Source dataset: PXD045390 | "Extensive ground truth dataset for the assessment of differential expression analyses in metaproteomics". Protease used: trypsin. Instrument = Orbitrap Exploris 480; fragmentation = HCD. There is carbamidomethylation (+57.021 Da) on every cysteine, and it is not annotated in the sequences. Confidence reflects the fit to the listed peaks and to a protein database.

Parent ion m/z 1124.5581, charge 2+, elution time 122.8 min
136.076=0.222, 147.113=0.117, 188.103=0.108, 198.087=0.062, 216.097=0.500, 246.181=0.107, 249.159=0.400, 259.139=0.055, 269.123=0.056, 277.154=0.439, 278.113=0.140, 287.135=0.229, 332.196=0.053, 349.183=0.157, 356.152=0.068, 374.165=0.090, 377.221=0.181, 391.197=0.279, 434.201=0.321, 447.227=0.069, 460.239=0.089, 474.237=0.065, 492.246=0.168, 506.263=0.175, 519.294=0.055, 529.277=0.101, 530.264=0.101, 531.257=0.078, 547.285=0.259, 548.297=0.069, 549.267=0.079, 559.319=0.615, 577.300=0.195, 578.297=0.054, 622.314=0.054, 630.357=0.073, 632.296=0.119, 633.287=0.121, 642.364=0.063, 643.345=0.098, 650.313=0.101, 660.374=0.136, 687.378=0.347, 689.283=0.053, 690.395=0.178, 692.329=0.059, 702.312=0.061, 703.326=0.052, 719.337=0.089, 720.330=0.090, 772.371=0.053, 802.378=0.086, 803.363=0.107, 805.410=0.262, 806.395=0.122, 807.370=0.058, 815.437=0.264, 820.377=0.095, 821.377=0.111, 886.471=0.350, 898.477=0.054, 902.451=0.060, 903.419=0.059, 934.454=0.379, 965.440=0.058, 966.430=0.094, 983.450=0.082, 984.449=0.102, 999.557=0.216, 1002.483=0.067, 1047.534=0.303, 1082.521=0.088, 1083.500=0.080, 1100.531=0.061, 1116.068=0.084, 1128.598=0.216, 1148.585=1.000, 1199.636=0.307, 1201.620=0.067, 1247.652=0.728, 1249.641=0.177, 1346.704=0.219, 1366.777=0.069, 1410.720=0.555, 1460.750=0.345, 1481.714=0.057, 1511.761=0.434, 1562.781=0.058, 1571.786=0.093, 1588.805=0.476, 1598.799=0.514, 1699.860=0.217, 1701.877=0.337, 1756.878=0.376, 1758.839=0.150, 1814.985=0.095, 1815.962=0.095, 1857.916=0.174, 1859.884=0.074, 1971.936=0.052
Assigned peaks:
147.113: y1 +K
246.181: y2 +V
377.221: y3 +M
506.263: y4 +E
577.300: y5 +A
805.410: y7 +DL
934.454: y8 +E
1047.534: y9 +L
1148.585: y10 +T
1247.652: y11 +V
1410.720: y12 +Y
1511.761: y13 +T
1598.799: y14 +S
1699.860: y15 +T
1756.878: y16 +G
1857.916: y17 +T
1971.936: y18 +N
277.154: b2 +LY
391.197: b3 +N
492.246: b4 +T
549.267: b5 +G
650.313: b6 +T
1100.531: b10
474.237: b4-H2O
531.257: b5-H2O
632.296: b6-H2O
633.287: b6-NH3
719.337: b7-H2O
820.377: b8-H2O
983.450: b9-H2O
1082.521: b10-H2O
1083.500: b10-NH3
249.159: a2
622.314: a6
188.103: internal-NT-CO
198.087: internal-NT-H2O
216.097: internal-NT
278.113: internal-YN
374.165: internal-NTGT
136.076: imm Y
Likeliest peptide: LYNTGTSTYVTLEDLAEMVK
Est. probability: 99%
Modified residues: none
Formula: C99H158N22O35S
Precursor mass error: +1.6 ppm
Share of listed intensity explained: 53%
Cleavages seen: 17 of 19
Measured neutral mass: 2247.102 Da
Stretches of unproven order: L1-Y2, D14-L15